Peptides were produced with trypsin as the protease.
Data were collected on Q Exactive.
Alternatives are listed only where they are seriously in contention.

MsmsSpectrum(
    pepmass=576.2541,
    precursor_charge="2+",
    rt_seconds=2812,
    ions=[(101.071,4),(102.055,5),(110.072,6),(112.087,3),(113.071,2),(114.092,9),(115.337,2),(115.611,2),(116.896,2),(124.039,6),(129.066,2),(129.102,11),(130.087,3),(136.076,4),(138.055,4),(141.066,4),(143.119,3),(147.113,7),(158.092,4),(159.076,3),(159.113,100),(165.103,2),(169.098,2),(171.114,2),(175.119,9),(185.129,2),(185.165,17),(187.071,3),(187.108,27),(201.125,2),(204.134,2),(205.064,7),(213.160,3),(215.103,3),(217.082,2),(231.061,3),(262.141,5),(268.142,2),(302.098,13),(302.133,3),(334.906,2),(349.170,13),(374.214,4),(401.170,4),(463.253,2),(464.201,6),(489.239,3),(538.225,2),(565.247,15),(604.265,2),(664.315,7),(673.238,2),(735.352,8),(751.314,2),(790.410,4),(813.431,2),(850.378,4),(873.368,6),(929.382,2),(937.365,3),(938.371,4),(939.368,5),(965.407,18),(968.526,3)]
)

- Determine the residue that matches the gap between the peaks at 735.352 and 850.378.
  Between the peaks lies a gap of 115.026, matching aspartate (D), for which the residue mass is 115.027.

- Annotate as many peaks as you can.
  129.102	y1-H2O
130.087	y1-NH3
143.119	internal AV-CO
147.113	y1
159.076	internal DA-CO
159.113	a2
169.098	b2-H2O
171.114	internal AV
187.071	internal DA
187.108	b2
201.125	internal VT
215.103	internal VD
217.082	internal TD
231.061	internal DD
262.141	y2
302.098	internal DDA
302.133	b3
349.170	y3
401.170	internal VDDA
464.201	y4
565.247	y5
664.315	y6
735.352	y7
850.378	y8
965.407	y9

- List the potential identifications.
  SVDDAVTDSDK (confident, 99%)

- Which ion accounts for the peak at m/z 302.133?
  Ion: b3. m/z: 302.133. Corresponds to the first 3 residues (SVD), charge 1+.